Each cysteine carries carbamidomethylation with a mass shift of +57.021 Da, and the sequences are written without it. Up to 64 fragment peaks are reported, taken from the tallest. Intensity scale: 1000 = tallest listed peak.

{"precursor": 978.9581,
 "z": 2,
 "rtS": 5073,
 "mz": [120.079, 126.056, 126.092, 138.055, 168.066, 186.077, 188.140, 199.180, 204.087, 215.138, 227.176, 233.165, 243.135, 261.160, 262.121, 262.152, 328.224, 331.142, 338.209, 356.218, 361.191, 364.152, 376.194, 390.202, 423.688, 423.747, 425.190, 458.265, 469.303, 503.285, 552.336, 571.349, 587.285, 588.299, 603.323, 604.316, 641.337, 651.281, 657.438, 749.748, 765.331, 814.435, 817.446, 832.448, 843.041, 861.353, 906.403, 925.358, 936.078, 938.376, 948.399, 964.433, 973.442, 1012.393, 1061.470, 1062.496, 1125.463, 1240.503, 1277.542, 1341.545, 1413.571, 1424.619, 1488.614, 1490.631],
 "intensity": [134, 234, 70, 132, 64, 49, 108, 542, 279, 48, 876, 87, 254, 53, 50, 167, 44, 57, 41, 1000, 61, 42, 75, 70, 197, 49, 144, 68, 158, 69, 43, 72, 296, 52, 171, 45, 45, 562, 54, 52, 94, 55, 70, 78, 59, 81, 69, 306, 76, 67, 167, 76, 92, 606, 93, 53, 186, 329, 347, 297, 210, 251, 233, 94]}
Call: LLELFTDLSCNPEMM(ox)K
Chance of being right: 55%
Next best: LLELFTDLSCNPEM(ox)MK (45%)
Localization is not certain.
Source protein: BRO1 domain-containing protein BROX (BROX, Q5VW32)
Protein positions: 43-58
Species: Homo sapiens
Ions assigned for the first candidate:
  356.22 b3
  227.18 b2
  1012.39 y8
  651.28 y5
  199.18 a2
  1240.50 y10
  925.36 y7
  1341.55 y11
  587.29 y5-64
  243.14 int. LE
  1424.62 y12-64
  1488.61 y12
  1125.46 y9
  469.30 b4
  425.19 y3
  120.08 imm(F)
  765.33 y6
  1061.47 y9-64
  233.17 int. LF-28
  832.45 b7
  390.20 int. ELF
  503.29 int. LELF
  361.19 y3-64
  814.44 b7-18
  261.16 int. LF
  215.14 int. LE-28
  328.22 a3
  364.15 int. FTD
  338.21 b3-18

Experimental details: Species in the dataset: Homo sapiens and Mus musculus. The protein sample was treated with trypsin for digestion. Data acquired on Q Exactive.